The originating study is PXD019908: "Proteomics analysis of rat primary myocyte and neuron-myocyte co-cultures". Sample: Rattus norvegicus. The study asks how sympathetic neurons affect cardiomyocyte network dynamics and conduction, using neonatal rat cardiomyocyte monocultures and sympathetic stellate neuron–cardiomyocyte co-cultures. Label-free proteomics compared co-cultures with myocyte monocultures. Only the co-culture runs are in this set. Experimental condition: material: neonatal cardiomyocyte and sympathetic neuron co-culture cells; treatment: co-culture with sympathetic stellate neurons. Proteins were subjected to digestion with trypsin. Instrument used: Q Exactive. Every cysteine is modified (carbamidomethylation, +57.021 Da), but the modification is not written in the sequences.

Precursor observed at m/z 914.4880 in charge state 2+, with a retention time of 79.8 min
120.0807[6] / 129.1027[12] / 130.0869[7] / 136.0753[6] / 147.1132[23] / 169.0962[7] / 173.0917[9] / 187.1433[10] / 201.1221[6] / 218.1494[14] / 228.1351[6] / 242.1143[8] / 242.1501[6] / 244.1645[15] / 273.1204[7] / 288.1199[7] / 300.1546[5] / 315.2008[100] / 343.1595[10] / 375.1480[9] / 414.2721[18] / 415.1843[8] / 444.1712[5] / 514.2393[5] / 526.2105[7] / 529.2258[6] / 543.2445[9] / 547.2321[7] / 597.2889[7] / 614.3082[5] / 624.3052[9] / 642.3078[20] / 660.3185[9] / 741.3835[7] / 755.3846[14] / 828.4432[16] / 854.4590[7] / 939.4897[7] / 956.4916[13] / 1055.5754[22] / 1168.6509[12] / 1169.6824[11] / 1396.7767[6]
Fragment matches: 147.11 (y1), 218.15 (y2), 315.20 (y3), 414.27 (y4), 828.44 (y8), 956.49 (y9), 1055.58 (y10), 1168.65 (y11), 1396.78 (y13), 173.09 (b2), 547.23 (b6), 660.32 (b7), 129.10 (y1-H2O), 130.09 (y1-NH3), 201.12 (y2-NH3), 939.49 (y9-NH3), 242.11 (b3-H2O), 343.16 (b4-H2O), 529.23 (b6-H2O), 642.31 (b7-H2O), 755.38 (b8-H2O), 854.46 (b9-H2O), 169.10 (int PA), 228.14 (int VQ), 288.12 (int TAD), 300.15 (int ADL), 375.15 (int STAD), 415.18 (int GEEV), 444.17 (int QGEE)
Leading candidate: ATSTADLLVQGEEVVPAK (confident)
Chemical formula: C79H134N20O29 | Monoisotopic mass: 1826.9626 Da | Error: -0.6 ppm | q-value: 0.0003 | Protein: Titin (Ttn, A0A8I5ZU83) | Taxon: Rattus norvegicus